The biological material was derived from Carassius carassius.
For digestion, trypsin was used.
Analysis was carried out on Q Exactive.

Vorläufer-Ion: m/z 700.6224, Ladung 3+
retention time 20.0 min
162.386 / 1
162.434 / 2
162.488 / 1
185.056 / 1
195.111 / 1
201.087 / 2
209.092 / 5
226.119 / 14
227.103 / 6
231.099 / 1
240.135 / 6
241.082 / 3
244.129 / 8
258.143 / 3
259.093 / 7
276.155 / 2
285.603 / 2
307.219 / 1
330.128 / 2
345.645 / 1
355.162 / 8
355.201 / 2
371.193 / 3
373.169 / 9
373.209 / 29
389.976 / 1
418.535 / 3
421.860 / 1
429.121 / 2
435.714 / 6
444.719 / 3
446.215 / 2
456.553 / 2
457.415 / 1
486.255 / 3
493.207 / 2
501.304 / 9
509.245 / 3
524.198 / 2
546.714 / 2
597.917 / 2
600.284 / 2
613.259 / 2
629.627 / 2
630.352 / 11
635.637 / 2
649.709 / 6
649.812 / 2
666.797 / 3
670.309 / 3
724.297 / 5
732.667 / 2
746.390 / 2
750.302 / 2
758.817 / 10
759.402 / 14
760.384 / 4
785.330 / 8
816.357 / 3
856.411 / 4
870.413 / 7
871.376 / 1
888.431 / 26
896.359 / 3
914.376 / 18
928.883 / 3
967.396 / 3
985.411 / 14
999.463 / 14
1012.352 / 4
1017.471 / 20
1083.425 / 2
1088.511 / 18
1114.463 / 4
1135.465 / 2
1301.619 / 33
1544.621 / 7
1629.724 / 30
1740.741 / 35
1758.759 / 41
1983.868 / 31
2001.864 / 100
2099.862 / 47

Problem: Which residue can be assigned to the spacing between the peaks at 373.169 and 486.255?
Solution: Spacing 113.086 -> leucine or isoleucine (L/I), residue mass 113.084.

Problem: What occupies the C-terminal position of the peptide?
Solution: Residue: lysine (K).

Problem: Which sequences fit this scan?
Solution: DKEIS[Phospho]DDEAEEEEKPEK
Chance of being right: 0.99
Could also be: none found

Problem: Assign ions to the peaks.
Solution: 276.155 -> y2; 373.209 -> y3; 501.304 -> y4; 630.352 -> y5; 888.431 -> y7; 444.719 -> y7²⁺; 1017.471 -> y8; 509.245 -> y8²⁺; 1088.511 -> y9; 666.797 -> y11²⁺; 724.297 -> y12²⁺; 928.883 -> y15²⁺; 244.129 -> b2; 373.169 -> b3; 486.255 -> b4; 1012.352 -> b8; 258.143 -> y2-H2O; 355.201 -> y3-H2O; 371.193 -> y6-H2O²⁺; 870.413 -> y7-H2O; 435.714 -> y7-H2O²⁺; 999.463 -> y8-H2O; 600.284 -> y10-H2O²⁺; 758.817 -> y13-H3PO4²⁺; 1629.724 -> y14-H3PO4; 1758.759 -> y15-H3PO4; 226.119 -> b2-H2O; 227.103 -> b2-NH3; 355.162 -> b3-H2O; 670.309 -> b6-H3PO4; 785.330 -> b7-H3PO4; 914.376 -> b8-H3PO4; 985.411 -> b9-H3PO4; 493.207 -> b9-H3PO4²⁺; 1114.463 -> b10-H3PO4; 2099.862 -> precursor; 201.087 -> internal EA; 231.099 -> internal EE-CO; 241.082 -> internal EE-H2O; 259.093 -> internal EE; 330.128 -> internal EAE

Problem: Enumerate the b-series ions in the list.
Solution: b2, b3, b4 and b8.

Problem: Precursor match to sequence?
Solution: From the calculated m/z, 700.6229, an error of -0.6 ppm follows.

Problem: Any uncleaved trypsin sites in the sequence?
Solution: 1, on the C-terminal side of K2.

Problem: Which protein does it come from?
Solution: Heat shock protein HSP 90-beta-like (LOC113068555, A0A6P6MK55, Carassius auratus), residues 290 to 306; number of other genes with the same peptide: 3.